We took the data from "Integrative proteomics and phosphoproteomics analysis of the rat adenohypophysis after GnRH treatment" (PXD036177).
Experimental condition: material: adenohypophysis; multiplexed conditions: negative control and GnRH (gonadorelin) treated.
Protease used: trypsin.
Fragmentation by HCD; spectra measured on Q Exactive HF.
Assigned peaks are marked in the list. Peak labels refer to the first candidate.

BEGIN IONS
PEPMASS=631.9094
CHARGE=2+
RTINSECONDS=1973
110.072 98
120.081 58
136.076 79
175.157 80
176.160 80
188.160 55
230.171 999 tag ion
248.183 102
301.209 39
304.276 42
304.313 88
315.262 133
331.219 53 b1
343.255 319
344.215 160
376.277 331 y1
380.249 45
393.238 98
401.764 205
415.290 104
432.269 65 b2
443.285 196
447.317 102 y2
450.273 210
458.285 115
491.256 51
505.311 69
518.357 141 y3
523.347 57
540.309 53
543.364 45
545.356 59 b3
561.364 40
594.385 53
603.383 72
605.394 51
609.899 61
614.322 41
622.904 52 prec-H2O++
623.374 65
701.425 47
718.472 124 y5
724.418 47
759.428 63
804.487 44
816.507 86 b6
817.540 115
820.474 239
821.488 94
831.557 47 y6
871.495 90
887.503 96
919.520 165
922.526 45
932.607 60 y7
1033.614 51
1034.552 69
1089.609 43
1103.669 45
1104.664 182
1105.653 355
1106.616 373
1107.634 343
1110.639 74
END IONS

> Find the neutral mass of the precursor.
In daltons, 1261.804, from (m/z − 1.00728) × 2.

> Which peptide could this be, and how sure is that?
(tmt)-TTISIAAK(tmt)
Assignment confidence: 99%
Lower-ranked matches: none found

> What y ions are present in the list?
y1, y2, y3, y5, y6 and y7.

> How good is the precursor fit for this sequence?
Calc. m/z 631.9078, error +2.5 ppm.

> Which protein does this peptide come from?
Pituitary-specific positive transcription factor 1 (Pou1f1, P10037), residues 219 to 226 (shared; other genes: 2).